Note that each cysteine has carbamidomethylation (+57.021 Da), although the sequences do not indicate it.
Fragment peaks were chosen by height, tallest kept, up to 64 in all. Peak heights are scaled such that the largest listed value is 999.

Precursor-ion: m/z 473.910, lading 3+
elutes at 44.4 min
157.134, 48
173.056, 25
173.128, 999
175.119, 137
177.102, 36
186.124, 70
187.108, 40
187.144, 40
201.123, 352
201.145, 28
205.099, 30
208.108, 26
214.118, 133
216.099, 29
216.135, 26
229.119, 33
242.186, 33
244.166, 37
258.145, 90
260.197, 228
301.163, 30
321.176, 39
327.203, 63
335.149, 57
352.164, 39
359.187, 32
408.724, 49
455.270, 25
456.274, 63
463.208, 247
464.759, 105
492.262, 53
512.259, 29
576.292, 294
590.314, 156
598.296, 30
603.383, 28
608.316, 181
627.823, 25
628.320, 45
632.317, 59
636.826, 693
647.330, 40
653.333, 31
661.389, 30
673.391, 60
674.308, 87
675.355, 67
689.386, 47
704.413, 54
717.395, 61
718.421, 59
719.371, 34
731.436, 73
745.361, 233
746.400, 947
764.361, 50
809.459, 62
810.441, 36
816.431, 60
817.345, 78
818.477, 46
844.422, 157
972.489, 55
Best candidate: FGSRPEAVIQCR
Match confidence: almost certain, 99%
Lower-ranked matches: n/a
Mods: only the fixed ones; Calculated mass: 1418.7089 Da; Intensity explained: 46%; Cleavages seen: 9 of 11; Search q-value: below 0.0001; Species: Cricetulus griseus
Marked peaks: [(175.119, "y1 +R"), (335.149, "y2 +C"), (463.208, "y3 +Q"), (576.292, "y4 +I"), (675.355, "y5 +V"), (746.400, "y6 +A"), (972.489, "y8 +PE"), (608.316, "y10++ +SR"), (636.826, "y11++ +G"), (205.099, "b2 +FG"), (745.361, "b7"), (844.422, "b8 +V"), (627.823, "y11-H2O++"), (628.320, "y11-NH3++"), (177.102, "a2"), (816.431, "a8"), (301.163, "int(GSR)")]

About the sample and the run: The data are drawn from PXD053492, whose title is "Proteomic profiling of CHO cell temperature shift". In terms of species, the sample is from Cricetulus griseus. Protein cleavage by trypsin. Fragmentation: HCD; instrument: Orbitrap Eclipse.